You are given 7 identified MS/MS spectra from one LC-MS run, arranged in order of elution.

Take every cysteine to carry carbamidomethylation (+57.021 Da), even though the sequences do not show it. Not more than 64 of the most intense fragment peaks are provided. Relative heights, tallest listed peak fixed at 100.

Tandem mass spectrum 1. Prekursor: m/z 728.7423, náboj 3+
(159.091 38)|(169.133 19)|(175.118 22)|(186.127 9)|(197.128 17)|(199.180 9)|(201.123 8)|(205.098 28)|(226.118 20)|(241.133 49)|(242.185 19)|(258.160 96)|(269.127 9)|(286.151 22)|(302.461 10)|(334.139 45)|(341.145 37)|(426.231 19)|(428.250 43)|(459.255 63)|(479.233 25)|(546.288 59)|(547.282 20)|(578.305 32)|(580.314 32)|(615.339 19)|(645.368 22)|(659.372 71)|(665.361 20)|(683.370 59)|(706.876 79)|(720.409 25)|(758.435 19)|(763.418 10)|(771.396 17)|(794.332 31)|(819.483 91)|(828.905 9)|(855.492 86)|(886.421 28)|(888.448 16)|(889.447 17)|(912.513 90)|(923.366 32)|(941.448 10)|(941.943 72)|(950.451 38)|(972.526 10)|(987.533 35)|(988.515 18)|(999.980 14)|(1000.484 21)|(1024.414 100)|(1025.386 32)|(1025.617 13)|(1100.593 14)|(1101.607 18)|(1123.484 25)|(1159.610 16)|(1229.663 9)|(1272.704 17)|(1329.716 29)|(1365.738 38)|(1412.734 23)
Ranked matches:
1. LKVNAGHVPGADLGPVISPQSK, probability 90%
Error: -0.5 ppm
Matched intensity: 42%
Cleavages seen: 10 of 21
Fragment matches:
(159.091 38) ?|(169.133 19) ?|(175.118 22) ?|(186.127 9) ?|(197.128 17) ?|(199.180 9) ?|(201.123 8) ?|(205.098 28) ?|(226.118 20) int PGA|(241.133 49) ?|(242.185 19) b2|(258.160 96) ?|(269.127 9) ?|(286.151 22) ?|(302.461 10) ?|(334.139 45) ?|(341.145 37) int PGAD|(426.231 19) int ISPQ|(428.250 43) y8^2|(459.255 63) y4|(479.233 25) ?|(546.288 59) y5|(547.282 20) ?|(578.305 32) ?|(580.314 32) b12^2|(615.339 19) ?|(645.368 22) ?|(659.372 71) y6|(665.361 20) b14^2|(683.370 59) y14^2|(706.876 79) ?|(720.409 25) b7|(758.435 19) y7|(763.418 10) b16^2|(771.396 17) ?|(794.332 31) ?|(819.483 91) b8|(828.905 9) ?|(855.492 86) y8|(886.421 28) ?|(888.448 16) ?|(889.447 17) ?|(912.513 90) y9|(923.366 32) ?|(941.448 10) ?|(941.943 72) ?|(950.451 38) ?|(972.526 10) ?|(987.533 35) ?|(988.515 18) ?|(999.980 14) ?|(1000.484 21) ?|(1024.414 100) ?|(1025.386 32) ?|(1025.617 13) ?|(1100.593 14) ?|(1101.607 18) ?|(1123.484 25) ?|(1159.610 16) b12|(1229.663 9) ?|(1272.704 17) b13|(1329.716 29) b14|(1365.738 38) y14|(1412.734 23) ?

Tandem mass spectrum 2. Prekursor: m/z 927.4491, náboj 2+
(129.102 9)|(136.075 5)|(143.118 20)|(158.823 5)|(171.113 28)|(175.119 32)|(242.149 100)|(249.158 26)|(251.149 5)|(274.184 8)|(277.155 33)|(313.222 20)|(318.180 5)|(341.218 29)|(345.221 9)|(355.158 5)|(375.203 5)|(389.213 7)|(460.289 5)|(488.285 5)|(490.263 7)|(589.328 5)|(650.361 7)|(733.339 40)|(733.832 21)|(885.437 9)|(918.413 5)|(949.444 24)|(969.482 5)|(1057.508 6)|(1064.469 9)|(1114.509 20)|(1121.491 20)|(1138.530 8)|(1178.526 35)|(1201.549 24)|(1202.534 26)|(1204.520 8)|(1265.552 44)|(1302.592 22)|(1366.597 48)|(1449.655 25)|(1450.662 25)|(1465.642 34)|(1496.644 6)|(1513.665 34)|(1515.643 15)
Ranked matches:
1. GLAVFTSGGDSQGM[+15.9949]NAAVR, probability 99%
Error: +5.3 ppm
Matched intensity: 60%
Cleavages seen: 12 of 18
Fragment matches:
(129.102 9) ?|(136.075 5) ?|(143.118 20) a2|(158.823 5) ?|(171.113 28) b2|(175.119 32) y1|(242.149 100) b3|(249.158 26) ?|(251.149 5) ?|(274.184 8) y2|(277.155 33) ?|(313.222 20) a4|(318.180 5) int AVF|(341.218 29) b4|(345.221 9) y3|(355.158 5) ?|(375.203 5) ?|(389.213 7) ?|(460.289 5) a5|(488.285 5) b5|(490.263 7) ?|(589.328 5) b6|(650.361 7) ?|(733.339 40) ?|(733.832 21) ?|(885.437 9) ?|(918.413 5) ?|(949.444 24) y9|(969.482 5) ?|(1057.508 6) ?|(1064.469 9) y10|(1114.509 20) ?|(1121.491 20) y11|(1138.530 8) ?|(1178.526 35) y12|(1201.549 24) y13-CH4SO|(1202.534 26) ?|(1204.520 8) ?|(1265.552 44) y13|(1302.592 22) y14-CH4SO|(1366.597 48) y14|(1449.655 25) ?|(1450.662 25) ?|(1465.642 34) ?|(1496.644 6) y15-NH3|(1513.665 34) y15|(1515.643 15) ?

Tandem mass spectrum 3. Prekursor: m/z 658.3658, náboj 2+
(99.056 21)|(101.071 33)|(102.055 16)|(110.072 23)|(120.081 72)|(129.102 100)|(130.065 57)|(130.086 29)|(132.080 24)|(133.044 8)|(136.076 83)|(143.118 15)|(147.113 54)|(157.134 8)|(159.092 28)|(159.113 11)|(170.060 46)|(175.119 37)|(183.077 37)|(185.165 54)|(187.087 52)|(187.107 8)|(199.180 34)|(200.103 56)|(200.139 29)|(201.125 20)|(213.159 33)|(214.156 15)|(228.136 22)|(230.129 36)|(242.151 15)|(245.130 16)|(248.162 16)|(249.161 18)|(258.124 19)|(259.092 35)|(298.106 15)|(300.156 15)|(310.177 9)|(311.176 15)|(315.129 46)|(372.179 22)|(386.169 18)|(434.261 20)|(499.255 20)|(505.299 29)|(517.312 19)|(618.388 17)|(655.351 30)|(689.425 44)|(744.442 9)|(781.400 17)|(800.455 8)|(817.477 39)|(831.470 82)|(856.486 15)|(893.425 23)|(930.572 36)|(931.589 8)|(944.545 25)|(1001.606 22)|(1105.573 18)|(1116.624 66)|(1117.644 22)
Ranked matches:
1. AQDALQAIASVTK, probability 99%
Error: +2.1 ppm
Matched intensity: 38%
Cleavages seen: 10 of 12
Fragment matches:
(99.056 21) ?|(101.071 33) imm. Q|(102.055 16) ?|(110.072 23) ?|(120.081 72) ?|(129.102 100) y1-H2O|(130.065 57) ?|(130.086 29) y1-NH3|(132.080 24) ?|(133.044 8) ?|(136.076 83) ?|(143.118 15) ?|(147.113 54) y1|(157.134 8) ?|(159.092 28) ?|(159.113 11) ?|(170.060 46) ?|(175.119 37) ?|(183.077 37) b2-NH3|(185.165 54) ?|(187.087 52) ?|(187.107 8) ?|(199.180 34) ?|(200.103 56) b2|(200.139 29) ?|(201.125 20) ?|(213.159 33) ?|(214.156 15) ?|(228.136 22) ?|(230.129 36) ?|(242.151 15) ?|(245.130 16) ?|(248.162 16) y2|(249.161 18) ?|(258.124 19) ?|(259.092 35) ?|(298.106 15) b3-NH3|(300.156 15) int DAL|(310.177 9) ?|(311.176 15) ?|(315.129 46) b3|(372.179 22) ?|(386.169 18) b4|(434.261 20) y4|(499.255 20) b5|(505.299 29) y5|(517.312 19) ?|(618.388 17) y6|(655.351 30) ?|(689.425 44) y7|(744.442 9) ?|(781.400 17) ?|(800.455 8) y8-NH3|(817.477 39) y8|(831.470 82) ?|(856.486 15) ?|(893.425 23) ?|(930.572 36) y9|(931.589 8) ?|(944.545 25) ?|(1001.606 22) y10|(1105.573 18) ?|(1116.624 66) y11|(1117.644 22) ?

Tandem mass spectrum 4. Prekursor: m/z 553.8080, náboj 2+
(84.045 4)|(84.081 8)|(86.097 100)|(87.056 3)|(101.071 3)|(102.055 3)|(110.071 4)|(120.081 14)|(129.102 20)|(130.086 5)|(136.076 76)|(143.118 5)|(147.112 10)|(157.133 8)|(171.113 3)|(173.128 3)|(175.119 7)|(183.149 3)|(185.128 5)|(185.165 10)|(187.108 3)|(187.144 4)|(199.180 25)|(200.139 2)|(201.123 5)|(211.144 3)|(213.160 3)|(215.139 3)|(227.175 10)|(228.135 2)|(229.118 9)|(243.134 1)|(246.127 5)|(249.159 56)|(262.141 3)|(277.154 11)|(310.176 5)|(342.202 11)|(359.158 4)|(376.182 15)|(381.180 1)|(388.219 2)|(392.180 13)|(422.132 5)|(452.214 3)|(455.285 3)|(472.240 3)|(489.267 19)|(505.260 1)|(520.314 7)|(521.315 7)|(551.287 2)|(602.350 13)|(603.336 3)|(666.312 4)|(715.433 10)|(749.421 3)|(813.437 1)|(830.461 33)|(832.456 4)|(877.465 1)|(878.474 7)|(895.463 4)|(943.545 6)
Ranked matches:
1. YLDLIINDK, probability 99%
Error: -0.4 ppm
Matched intensity: 76%
Cleavages seen: 8 of 8
Fragment matches:
(84.045 4) ?|(84.081 8) imm. K-NH3|(86.097 100) imm. L/I|(87.056 3) imm. N|(101.071 3) ?|(102.055 3) ?|(110.071 4) ?|(120.081 14) ?|(129.102 20) y1-H2O|(130.086 5) y1-NH3|(136.076 76) imm. Y|(143.118 5) ?|(147.112 10) y1|(157.133 8) ?|(171.113 3) ?|(173.128 3) ?|(175.119 7) ?|(183.149 3) ?|(185.128 5) ?|(185.165 10) ?|(187.108 3) ?|(187.144 4) ?|(199.180 25) int LI-CO|(200.139 2) int IN-CO|(201.123 5) int LD-CO|(211.144 3) ?|(213.160 3) ?|(215.139 3) ?|(227.175 10) int LI|(228.135 2) int IN|(229.118 9) int LD|(243.134 1) ?|(246.127 5) ?|(249.159 56) a2|(262.141 3) y2|(277.154 11) b2|(310.176 5) ?|(342.202 11) int LDL|(359.158 4) y3-NH3|(376.182 15) y3|(381.180 1) ?|(388.219 2) ?|(392.180 13) b3|(422.132 5) ?|(452.214 3) ?|(455.285 3) int LDLI|(472.240 3) y4-NH3|(489.267 19) y4|(505.260 1) b4|(520.314 7) ?|(521.315 7) ?|(551.287 2) ?|(602.350 13) y5|(603.336 3) ?|(666.312 4) ?|(715.433 10) y6|(749.421 3) ?|(813.437 1) y7-NH3|(830.461 33) y7|(832.456 4) ?|(877.465 1) ?|(878.474 7) ?|(895.463 4) ?|(943.545 6) y8
Looks chimeric with: EYM[+15.9949]VNNLIDVASM[+15.9949]K [z=3] - 381.180 = y3, 452.214 = y4, 551.287 = y5, 666.312 = y6

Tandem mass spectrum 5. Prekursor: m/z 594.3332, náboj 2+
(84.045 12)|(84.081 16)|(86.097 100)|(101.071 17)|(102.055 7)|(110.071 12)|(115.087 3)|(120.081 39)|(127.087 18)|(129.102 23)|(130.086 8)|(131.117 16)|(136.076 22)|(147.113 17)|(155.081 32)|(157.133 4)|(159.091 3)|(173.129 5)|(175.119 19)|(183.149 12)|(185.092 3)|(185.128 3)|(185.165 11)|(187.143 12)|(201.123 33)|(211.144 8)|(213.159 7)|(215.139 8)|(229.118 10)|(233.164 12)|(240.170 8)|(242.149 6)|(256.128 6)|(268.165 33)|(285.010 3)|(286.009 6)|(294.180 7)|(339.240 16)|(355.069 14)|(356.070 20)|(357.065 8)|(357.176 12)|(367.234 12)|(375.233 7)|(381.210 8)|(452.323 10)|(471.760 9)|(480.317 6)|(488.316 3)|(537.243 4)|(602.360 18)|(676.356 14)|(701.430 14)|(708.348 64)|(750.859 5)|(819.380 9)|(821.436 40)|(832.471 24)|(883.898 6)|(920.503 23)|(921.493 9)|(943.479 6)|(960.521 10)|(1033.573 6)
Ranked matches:
1. GPLVLPCLYR, probability 99%
Error: -1.2 ppm
Matched intensity: 49%
Cleavages seen: 5 of 9
Fragment matches:
(84.045 12) ?|(84.081 16) ?|(86.097 100) imm. L/I|(101.071 17) ?|(102.055 7) ?|(110.071 12) ?|(115.087 3) ?|(120.081 39) ?|(127.087 18) a2|(129.102 23) ?|(130.086 8) ?|(131.117 16) ?|(136.076 22) imm. Y|(147.113 17) ?|(155.081 32) b2|(157.133 4) ?|(159.091 3) ?|(173.129 5) ?|(175.119 19) y1|(183.149 12) int PL-CO|(185.092 3) ?|(185.128 3) ?|(185.165 11) int LV-CO|(187.143 12) ?|(201.123 33) ?|(211.144 8) int PL|(213.159 7) int LV|(215.139 8) ?|(229.118 10) ?|(233.164 12) ?|(240.170 8) a3|(242.149 6) ?|(256.128 6) ?|(268.165 33) b3|(285.010 3) ?|(286.009 6) ?|(294.180 7) ?|(339.240 16) a4|(355.069 14) ?|(356.070 20) ?|(357.065 8) ?|(357.176 12) ?|(367.234 12) b4|(375.233 7) ?|(381.210 8) ?|(452.323 10) a5|(471.760 9) ?|(480.317 6) b5|(488.316 3) ?|(537.243 4) ?|(602.360 18) ?|(676.356 14) ?|(701.430 14) ?|(708.348 64) y5|(750.859 5) ?|(819.380 9) ?|(821.436 40) y6|(832.471 24) b8-H2O|(883.898 6) ?|(920.503 23) y7|(921.493 9) ?|(943.479 6) ?|(960.521 10) ?|(1033.573 6) ?
Looks chimeric with: DLQMVNISLR [z=2] - 229.118 = b2, 357.176 = b3, 375.233 = y3, 488.316 = y4, 602.360 = y5, 701.430 = y6, 960.521 = y8

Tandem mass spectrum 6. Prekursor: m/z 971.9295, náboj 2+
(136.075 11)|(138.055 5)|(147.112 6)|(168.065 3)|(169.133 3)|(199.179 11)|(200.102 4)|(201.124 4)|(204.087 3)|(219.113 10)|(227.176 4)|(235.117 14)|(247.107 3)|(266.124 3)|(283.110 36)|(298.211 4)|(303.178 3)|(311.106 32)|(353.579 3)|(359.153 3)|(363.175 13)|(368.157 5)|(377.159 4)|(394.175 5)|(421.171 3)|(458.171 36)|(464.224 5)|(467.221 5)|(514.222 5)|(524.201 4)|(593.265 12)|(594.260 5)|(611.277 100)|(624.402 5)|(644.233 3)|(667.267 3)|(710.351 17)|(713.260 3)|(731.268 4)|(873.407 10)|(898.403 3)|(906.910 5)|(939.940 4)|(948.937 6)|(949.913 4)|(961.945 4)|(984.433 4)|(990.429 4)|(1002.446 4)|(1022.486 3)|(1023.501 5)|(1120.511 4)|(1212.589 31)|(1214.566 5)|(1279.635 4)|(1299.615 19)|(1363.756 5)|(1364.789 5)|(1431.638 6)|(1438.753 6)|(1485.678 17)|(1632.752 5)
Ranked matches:
1. M[+15.9949]YFGESPLEYVPHQTE, probability 99%
Error: -0.5 ppm
Matched intensity: 74%
Cleavages seen: 11 of 15
Fragment matches:
(136.075 11) imm. Y|(138.055 5) ?|(147.112 6) ?|(168.065 3) ?|(169.133 3) ?|(199.179 11) ?|(200.102 4) ?|(201.124 4) ?|(204.087 3) ?|(219.113 10) ?|(227.176 4) ?|(235.117 14) int PH|(247.107 3) b2-CH4SO|(266.124 3) int HQ|(283.110 36) a2|(298.211 4) ?|(303.178 3) ?|(311.106 32) b2|(353.579 3) ?|(359.153 3) y3-H2O|(363.175 13) int PHQ|(368.157 5) int YFG|(377.159 4) y3|(394.175 5) b3-CH4SO|(421.171 3) int FGES|(458.171 36) b3|(464.224 5) int PHQT|(467.221 5) ?|(514.222 5) y4|(524.201 4) ?|(593.265 12) y5-H2O|(594.260 5) y5-NH3|(611.277 100) y5|(624.402 5) ?|(644.233 3) b5|(667.267 3) b6-CH4SO|(710.351 17) y6|(713.260 3) b6-H2O|(731.268 4) b6|(873.407 10) y7|(898.403 3) b15^2|(906.910 5) ?|(939.940 4) ?|(948.937 6) ?|(949.913 4) ?|(961.945 4) ?|(984.433 4) y8-H2O|(990.429 4) ?|(1002.446 4) y8|(1022.486 3) ?|(1023.501 5) ?|(1120.511 4) ?|(1212.589 31) y10|(1214.566 5) ?|(1279.635 4) ?|(1299.615 19) y11|(1363.756 5) ?|(1364.789 5) ?|(1431.638 6) ?|(1438.753 6) ?|(1485.678 17) y13|(1632.752 5) y14

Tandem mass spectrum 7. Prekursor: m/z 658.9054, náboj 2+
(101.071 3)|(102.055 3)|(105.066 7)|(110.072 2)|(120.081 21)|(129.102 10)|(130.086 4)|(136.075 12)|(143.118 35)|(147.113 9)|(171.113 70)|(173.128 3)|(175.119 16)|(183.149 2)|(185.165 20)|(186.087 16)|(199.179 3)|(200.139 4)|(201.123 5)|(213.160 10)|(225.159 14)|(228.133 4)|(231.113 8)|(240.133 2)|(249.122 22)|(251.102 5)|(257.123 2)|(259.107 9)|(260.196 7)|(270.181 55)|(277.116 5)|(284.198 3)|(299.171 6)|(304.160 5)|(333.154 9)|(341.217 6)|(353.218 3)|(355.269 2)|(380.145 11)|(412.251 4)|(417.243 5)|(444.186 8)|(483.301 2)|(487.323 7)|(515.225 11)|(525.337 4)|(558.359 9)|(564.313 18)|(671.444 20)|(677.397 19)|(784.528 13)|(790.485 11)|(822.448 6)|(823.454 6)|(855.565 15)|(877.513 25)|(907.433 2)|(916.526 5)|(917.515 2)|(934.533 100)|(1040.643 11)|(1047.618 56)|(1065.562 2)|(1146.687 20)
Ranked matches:
1. AVVLGSLLFIER, probability 90%
Error: +7.5 ppm
Matched intensity: 63%
Cleavages seen: 10 of 11
Fragment matches:
(101.071 3) ?|(102.055 3) imm. E|(105.066 7) ?|(110.072 2) ?|(120.081 21) imm. F|(129.102 10) ?|(130.086 4) ?|(136.075 12) ?|(143.118 35) a2|(147.113 9) ?|(171.113 70) b2|(173.128 3) int SL-CO|(175.119 16) y1|(183.149 2) ?|(185.165 20) int VL-CO|(186.087 16) ?|(199.179 3) ?|(200.139 4) ?|(201.123 5) int SL|(213.160 10) int VL|(225.159 14) ?|(228.133 4) ?|(231.113 8) ?|(240.133 2) ?|(249.122 22) ?|(251.102 5) ?|(257.123 2) ?|(259.107 9) ?|(260.196 7) ?|(270.181 55) b3|(277.116 5) ?|(284.198 3) ?|(299.171 6) ?|(304.160 5) y2|(333.154 9) ?|(341.217 6) ?|(353.218 3) ?|(355.269 2) ?|(380.145 11) ?|(412.251 4) ?|(417.243 5) y3|(444.186 8) ?|(483.301 2) ?|(487.323 7) int LLFI|(515.225 11) ?|(525.337 4) ?|(558.359 9) ?|(564.313 18) y4|(671.444 20) ?|(677.397 19) y5|(784.528 13) ?|(790.485 11) y6|(822.448 6) ?|(823.454 6) ?|(855.565 15) ?|(877.513 25) y7|(907.433 2) ?|(916.526 5) y8-H2O|(917.515 2) y8-NH3|(934.533 100) y8|(1040.643 11) ?|(1047.618 56) y9|(1065.562 2) ?|(1146.687 20) y10

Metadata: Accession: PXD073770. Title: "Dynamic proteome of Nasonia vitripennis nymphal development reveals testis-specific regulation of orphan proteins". Source species: Nasonia vitripennis. Proteins were digested with trypsin. The instrument was Q Exactive HF.